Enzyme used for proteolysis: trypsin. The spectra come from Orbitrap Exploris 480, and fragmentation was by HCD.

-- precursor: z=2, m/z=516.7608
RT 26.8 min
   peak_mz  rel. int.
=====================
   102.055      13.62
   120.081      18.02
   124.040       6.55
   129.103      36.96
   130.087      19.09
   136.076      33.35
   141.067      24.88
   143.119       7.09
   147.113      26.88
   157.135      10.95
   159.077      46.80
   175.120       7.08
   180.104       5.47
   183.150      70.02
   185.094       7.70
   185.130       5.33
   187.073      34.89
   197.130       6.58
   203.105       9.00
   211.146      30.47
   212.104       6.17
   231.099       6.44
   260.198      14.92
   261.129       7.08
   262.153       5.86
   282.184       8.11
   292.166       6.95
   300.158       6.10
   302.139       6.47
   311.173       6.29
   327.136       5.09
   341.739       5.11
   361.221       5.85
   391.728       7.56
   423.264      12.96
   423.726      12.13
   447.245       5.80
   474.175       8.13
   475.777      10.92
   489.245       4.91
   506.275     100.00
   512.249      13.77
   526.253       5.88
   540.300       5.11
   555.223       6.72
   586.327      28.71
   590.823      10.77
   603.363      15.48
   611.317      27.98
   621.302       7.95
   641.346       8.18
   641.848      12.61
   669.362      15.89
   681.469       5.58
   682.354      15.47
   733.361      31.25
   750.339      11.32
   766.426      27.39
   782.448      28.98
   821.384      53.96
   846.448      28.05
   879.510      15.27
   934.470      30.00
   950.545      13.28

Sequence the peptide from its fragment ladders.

With m/z 516.7608 and charge 2+, the precursor has a neutral mass of 1031.507 Da.

With water plus a proton (19.018) as the starting point, the y ladder from the C-terminus reads:
y1 147.113: +128.095 = K
y2 260.198: +113.085 = L/I
y3 423.264: +163.066 = Y
y4 586.327: +163.063 = Y
y5 733.361: +147.034 = M(+15.99)
y6 846.448: +113.087 = L/I
Gap from the last y ion to MH+: 186.07 = tentatively W, or A + D, or E + G, order unknown

The b ions, taken from the N-terminus, build up from a proton (1.007):
b 187.073: +186.066 = tentatively W, or A + D, or E + G, order unknown
b 300.158: +113.085 = L/I

Putting the steps together: [gap 186.066]LM(ox)YYLK. This is not a full sequence. Any L could be I.

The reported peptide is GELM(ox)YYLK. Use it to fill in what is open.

The gap of 186.066 is GE, calculated 186.064.
The peptide's calculated mass is 1031.500 Da.

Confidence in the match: 0.99
Identified fragments: {"102.055": "imm E", "129.103": "y(1)-H2O", "130.087": "y(1)-NH3", "136.076": "imm Y", "147.113": "y(1)", "159.077": "a(2)", "187.073": "b(2)", "260.198": "y(2)", "300.158": "b(3)", "391.728": "y(6)-CH4SO++", "423.264": "y(3)", "423.726": "y(6)++", "474.175": "int. M(ox)YY", "586.327": "y(4)", "669.362": "y(5)-CH4SO", "733.361": "y(5)", "782.448": "y(6)-CH4SO", "846.448": "y(6)"}
Probably mixed in: DGKPNVAVTTEALYNKVSR, 4+, precursor 516.28. Ions: y(1) 175.120, y(2) 262.153, y(3) 361.221, b(5) 512.249, y(5) 603.363, b(6) 611.317, b(7) 682.354, y(6) 766.426, y(7) 879.510, y(8) 950.545